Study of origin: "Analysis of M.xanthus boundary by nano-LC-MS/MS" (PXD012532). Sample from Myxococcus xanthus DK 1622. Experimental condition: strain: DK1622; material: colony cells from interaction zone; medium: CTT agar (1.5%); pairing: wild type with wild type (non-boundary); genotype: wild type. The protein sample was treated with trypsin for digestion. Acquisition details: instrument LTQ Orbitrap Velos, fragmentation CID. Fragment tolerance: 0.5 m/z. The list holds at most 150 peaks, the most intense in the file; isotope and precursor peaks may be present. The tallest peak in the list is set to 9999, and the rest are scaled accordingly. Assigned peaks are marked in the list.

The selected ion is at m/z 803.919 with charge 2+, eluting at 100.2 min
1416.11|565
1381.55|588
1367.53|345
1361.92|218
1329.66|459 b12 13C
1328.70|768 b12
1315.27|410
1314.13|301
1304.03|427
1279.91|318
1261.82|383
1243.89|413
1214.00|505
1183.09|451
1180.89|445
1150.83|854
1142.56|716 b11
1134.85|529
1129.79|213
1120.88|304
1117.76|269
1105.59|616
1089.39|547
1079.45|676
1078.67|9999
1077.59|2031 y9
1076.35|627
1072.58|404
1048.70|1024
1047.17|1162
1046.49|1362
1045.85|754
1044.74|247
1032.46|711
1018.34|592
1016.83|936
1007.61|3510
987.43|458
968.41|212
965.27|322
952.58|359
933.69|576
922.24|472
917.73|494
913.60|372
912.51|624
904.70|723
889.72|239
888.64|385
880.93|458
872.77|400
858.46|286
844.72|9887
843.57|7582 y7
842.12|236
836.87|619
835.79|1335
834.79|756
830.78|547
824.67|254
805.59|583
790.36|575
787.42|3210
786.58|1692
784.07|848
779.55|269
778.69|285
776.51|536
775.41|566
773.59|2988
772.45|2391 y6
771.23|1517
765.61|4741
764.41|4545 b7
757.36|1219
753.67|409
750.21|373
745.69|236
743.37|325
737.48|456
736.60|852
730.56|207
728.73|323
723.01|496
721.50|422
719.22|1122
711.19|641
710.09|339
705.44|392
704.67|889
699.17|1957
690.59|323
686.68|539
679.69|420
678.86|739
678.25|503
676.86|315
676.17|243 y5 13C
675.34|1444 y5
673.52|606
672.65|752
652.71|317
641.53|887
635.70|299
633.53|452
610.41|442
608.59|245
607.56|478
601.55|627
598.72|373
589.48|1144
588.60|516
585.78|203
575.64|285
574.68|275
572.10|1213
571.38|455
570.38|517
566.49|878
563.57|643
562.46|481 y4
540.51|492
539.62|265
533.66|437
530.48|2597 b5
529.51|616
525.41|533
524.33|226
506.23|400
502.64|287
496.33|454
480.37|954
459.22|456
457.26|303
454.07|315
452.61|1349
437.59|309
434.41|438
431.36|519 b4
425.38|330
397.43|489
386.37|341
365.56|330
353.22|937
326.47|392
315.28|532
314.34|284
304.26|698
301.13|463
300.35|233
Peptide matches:
#1 MDLAVAYAPLPWLF (0.99)
Mods: none | Monoisotopic mass: 1605.8265 Da | Matched intensity: 18% | Bond coverage: 8 of 13 | Termini: one end was not made by the enzyme | Residues whose order the peaks leave open: M1-A4, A6-Y7, L13-F14